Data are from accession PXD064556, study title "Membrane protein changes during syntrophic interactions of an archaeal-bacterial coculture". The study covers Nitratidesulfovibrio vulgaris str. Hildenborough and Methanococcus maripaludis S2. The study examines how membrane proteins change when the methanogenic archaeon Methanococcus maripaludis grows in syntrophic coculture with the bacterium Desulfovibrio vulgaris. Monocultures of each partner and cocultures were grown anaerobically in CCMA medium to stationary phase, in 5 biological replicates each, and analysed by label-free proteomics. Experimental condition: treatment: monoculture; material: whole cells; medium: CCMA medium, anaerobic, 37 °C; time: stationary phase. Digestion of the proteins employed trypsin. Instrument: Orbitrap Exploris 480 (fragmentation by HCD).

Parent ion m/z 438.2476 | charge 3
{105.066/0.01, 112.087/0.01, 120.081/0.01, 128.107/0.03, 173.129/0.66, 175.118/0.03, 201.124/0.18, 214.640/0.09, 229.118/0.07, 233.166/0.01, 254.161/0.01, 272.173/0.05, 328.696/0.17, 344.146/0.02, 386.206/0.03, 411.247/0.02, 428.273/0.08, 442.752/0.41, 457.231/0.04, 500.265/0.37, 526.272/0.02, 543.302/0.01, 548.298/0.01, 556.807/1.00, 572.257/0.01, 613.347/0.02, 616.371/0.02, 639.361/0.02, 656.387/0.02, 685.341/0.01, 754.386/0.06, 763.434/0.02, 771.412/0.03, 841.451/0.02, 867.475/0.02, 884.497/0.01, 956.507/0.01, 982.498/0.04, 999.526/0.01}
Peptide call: SIIDIDLDRPR - 0.99
PTMs: none
Molecular formula: C56H97N17O19
Monoisotopic mass: 1311.7147 Da
Error: +4.8 ppm
Explained intensity: 96%
Backbone bonds with an ion: 10 of 10
Observed mass: 1311.721 Da
Residues whose order the peaks leave open: none
Matched peaks:
mz,ion
112.087,immonium R-NH3
173.129,a2
175.118,y1
201.124,b2
214.640,y3^2
229.118,ID internal
254.161,y2-H2O
272.173,y2
328.696,y5^2
344.146,DID internal
386.206,y6^2
411.247,y3-NH3
428.273,y3
442.752,y7^2
457.231,IDID internal
500.265,y8^2
526.272,y4-NH3
543.302,y4
548.298,y9-NH3^2
556.807,y9^2
613.347,y10^2
639.361,y5-NH3
656.387,y5
754.386,y6-NH3
771.412,y6
867.475,y7-NH3
884.497,y7
982.498,y8-NH3
999.526,y8